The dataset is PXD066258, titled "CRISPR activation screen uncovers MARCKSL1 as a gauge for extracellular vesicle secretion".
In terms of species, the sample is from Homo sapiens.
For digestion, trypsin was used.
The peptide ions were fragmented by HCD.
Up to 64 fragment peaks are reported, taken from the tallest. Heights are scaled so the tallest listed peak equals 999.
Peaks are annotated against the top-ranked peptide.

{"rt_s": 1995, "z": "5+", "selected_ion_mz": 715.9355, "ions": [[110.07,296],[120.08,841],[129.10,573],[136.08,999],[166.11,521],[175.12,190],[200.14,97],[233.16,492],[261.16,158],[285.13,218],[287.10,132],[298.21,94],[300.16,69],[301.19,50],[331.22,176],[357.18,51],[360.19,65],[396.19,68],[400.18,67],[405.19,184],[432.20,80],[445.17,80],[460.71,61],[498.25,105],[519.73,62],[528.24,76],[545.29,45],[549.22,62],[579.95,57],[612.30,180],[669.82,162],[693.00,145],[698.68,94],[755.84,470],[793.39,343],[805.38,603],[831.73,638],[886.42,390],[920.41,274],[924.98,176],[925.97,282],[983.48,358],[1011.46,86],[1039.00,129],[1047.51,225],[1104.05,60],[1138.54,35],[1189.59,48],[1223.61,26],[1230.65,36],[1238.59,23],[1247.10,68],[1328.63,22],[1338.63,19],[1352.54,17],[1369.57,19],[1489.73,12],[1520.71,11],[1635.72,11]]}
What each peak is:
175.12 y1
331.22 y2
166.11 y2++
360.19 y6++
498.25 y8++
1223.61 y10
612.30 y10++
1338.63 y11
669.82 y11++
755.84 y13++
805.38 y14++
579.95 y15+++
925.97 y16++
983.48 y17++
1047.51 y18++
698.68 y18+++
1104.05 y19++
1189.59 y21++
793.39 y21+++
1247.10 y22++
831.73 y22+++
1328.63 y23++
261.16 b2
545.29 b4
920.41 b7
460.71 b7++
1369.57 b11
1039.00 y18-NH3++
1238.59 y22-NH3++
1352.54 b11-NH3
233.16 a2
285.13 int(FH)
287.10 int(N(+0.98)GN)
357.18 int(LQD)
400.18 int(N(+0.98)GNL)
432.20 int(FFH)
445.17 int(FHC(+57.02))
110.07 imm H
120.08 imm F
136.08 imm Y
Suggested sequence: LFFHC(+57.02)SQYN(+0.98)GNLQDLKVGDDVEFEVSSDRR (0.95)
PTMs: carbamidomethylation on C5 and deamidation on N9; Calculated monoisotopic mass: 3574.6423 Da; Mass error: -0.3 ppm; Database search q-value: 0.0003; Protein match: Cold shock domain-containing protein E1 (CSDE1, O75534); Protein positions: 49-78; Precursor neutral mass: 3574.641 Da; Order taken from the database: L1-F2, F3-H4, C5-Q7, G10-N11, G18-D19, V21-E22, F23-E24, V25-D28